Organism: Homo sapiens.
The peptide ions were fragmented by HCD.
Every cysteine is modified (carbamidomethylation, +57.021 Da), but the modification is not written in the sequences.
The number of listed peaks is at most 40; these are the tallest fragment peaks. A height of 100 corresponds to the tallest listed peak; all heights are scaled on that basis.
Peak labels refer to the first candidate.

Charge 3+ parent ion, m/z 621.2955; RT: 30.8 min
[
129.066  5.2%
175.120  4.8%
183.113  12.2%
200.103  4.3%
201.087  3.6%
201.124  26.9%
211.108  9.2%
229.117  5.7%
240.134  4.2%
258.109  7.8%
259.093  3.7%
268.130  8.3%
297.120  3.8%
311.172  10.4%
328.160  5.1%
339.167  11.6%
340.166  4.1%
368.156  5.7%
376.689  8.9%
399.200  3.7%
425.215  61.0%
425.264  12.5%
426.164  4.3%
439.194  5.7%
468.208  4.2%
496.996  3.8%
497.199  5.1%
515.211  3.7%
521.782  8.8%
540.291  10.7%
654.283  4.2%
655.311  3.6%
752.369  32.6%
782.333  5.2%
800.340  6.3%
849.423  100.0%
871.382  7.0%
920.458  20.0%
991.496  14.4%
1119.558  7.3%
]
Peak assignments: 175.120 [y1 +R] | 425.264 [y3 +HL] | 540.291 [y4 +D] | 655.311 [y5 +D] | 328.160 [y5++] | 752.369 [y6 +P] | 376.689 [y6++] | 849.423 [y7 +P] | 425.215 [y7++] | 920.458 [y8 +A] | 991.496 [y9 +A] | 1119.558 [y11 +GA] | 229.117 [b2 +EV] | 800.340 [b9] | 871.382 [b10 +A] | 211.108 [b2-H2O] | 268.130 [b3-H2O] | 339.167 [b4-H2O] | 468.208 [b5-H2O] | 654.283 [b7-H2O] | 782.333 [b9-H2O] | 201.124 [a2] | 129.066 [int GA] | 200.103 [int AGA] | 201.087 [int AE] | 240.134 [int AAP] | 258.109 [int GAE] | 259.093 [int EE] | 311.172 [int AAAP]
Likeliest peptide: EVGAEEGAGAAAPPDDHLR (0.99)
Modifications: none
Molecular formula: C77H120N24O30
Intensity explained: 87%
Bonds covered: 11 of 18
From protein: Protein FAM167A (FAM167A, Q96KS9)
Organism: Homo sapiens
Precursor neutral mass: 1860.865 Da
Order not fixed by the main ion series: E1-V2, G3-A8, H17-L18